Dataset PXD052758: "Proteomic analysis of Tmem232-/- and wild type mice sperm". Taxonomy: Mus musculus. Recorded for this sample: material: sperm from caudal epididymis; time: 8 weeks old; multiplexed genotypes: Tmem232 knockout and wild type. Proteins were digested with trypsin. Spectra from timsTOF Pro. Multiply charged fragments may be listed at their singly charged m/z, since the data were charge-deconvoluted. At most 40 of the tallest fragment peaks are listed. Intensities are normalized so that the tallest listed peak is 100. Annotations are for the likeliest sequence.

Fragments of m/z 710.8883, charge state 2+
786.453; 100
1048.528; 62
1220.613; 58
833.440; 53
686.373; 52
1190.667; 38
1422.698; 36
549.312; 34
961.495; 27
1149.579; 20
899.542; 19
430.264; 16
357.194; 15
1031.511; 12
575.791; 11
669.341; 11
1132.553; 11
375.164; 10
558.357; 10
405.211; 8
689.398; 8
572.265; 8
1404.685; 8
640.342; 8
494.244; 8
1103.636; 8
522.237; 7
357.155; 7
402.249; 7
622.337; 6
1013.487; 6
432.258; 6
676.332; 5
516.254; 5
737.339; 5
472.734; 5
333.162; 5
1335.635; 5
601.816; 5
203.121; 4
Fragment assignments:
430.26	y4+
558.36	y5+ +K
689.40	y6+ +M
786.45	y7+ +P
899.54	y8+ +I
1103.64	y10+ +GF
1190.67	y11+ +S
375.16	b4+
522.24	b5+ +F
357.16	b4-H2O+
203.12	a2+
494.24	a5+
357.19	internal PMK
405.21	internal SGFI
Proposed peptide: MVSGFIPMKPSVK
ID confidence: confident, 99%
Modifications: none
Theoretical neutral mass: 1419.7618 Da
Precursor mass error: +0.2 ppm
Share of listed intensity explained: 36%
Cleavages seen: 8 of 12
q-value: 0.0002
Source protein: Pregnancy zone protein (Pzp, Q61838)
Residues: 1404-1416
Measured neutral mass: 1419.762 Da